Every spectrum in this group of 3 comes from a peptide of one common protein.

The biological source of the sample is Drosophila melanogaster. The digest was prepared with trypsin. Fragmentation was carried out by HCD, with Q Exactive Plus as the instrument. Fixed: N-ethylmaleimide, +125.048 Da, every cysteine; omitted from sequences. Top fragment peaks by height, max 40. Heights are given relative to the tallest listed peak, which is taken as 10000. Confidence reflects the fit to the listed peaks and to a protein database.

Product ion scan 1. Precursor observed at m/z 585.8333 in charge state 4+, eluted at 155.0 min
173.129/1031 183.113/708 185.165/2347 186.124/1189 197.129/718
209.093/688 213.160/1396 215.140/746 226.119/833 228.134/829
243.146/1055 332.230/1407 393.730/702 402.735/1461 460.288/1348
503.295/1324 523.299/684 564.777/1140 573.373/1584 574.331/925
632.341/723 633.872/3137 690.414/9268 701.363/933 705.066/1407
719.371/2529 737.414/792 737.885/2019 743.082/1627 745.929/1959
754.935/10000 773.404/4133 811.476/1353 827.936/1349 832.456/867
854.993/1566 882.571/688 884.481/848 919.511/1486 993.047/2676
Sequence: LNKFESLELCRPVLLQGKK
Estimated probability: 0.99
What each peak is: {"internal VL-CO": 185.17, "internal GK": 186.12, "internal PV": 197.13, "internal VL": 213.16, "b2": 228.13, "b4-H2O++": 243.15, "y3": 332.23, "y4": 460.29, "b4": 503.30, "y5": 573.37, "b5": 632.34, "y10++": 633.87, "y11++": 690.41, "b6-H2O": 701.36, "y17+++": 705.07, "b6": 719.37, "y18+++": 743.08, "y12-H2O++": 745.93, "y12++": 754.94, "y13++": 811.48, "b13++": 827.94, "b7": 832.46, "y14++": 854.99, "y8": 882.57, "b14++": 884.48, "y15++": 919.51, "y16++": 993.05}

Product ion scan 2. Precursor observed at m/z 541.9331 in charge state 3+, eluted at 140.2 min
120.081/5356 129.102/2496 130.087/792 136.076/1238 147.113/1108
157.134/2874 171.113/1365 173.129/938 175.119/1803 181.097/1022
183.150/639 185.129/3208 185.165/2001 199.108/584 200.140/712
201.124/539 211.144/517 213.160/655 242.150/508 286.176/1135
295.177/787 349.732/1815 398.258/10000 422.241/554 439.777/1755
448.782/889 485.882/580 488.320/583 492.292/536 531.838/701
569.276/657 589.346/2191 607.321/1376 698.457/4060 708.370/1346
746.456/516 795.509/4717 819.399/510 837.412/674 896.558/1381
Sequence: VIQCFAETGQFQK
Estimated probability: 0.99
What each peak is: {"imm(F)": 120.08, "y1-H2O": 129.10, "y1-NH3": 130.09, "y1": 147.11, "a2": 185.17, "b2": 213.16, "y3": 422.24, "b4": 569.28, "y5": 607.32, "y6": 708.37, "y7-H2O": 819.40, "y7": 837.41}

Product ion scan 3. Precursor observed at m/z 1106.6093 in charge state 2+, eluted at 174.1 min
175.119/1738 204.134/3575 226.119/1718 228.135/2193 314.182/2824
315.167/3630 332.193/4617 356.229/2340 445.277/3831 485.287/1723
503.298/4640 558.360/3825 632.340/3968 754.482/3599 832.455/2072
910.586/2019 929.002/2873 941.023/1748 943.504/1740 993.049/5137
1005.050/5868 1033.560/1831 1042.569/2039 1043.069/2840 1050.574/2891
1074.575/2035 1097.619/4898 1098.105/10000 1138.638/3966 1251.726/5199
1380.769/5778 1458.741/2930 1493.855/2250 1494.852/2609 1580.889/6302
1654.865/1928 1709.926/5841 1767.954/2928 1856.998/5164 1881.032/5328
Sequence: LNKFESLELCRPVLLQGK
Estimated probability: 0.99
What each peak is: {"y2": 204.13, "b2": 228.14, "y3-H2O": 314.18, "y3-NH3": 315.17, "y3": 332.19, "b3": 356.23, "y4": 445.28, "b4-H2O": 485.29, "b4": 503.30, "y5": 558.36, "b5": 632.34, "y7": 754.48, "b7": 832.46, "y8": 910.59, "y15++": 929.00, "b15++": 941.02, "y16++": 993.05, "b16++": 1005.05, "b17++": 1033.56, "b9": 1074.58, "parent-NH3++": 1098.11, "y9": 1138.64, "y10": 1251.73, "y11": 1380.77, "b11": 1458.74, "y12": 1493.86, "y12 13C": 1494.85, "y13": 1580.89, "b13": 1654.87, "y14": 1709.93, "b14": 1767.95, "y15": 1857.00, "b15": 1881.03}

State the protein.
Clathrin heavy chain (Chc, P29742).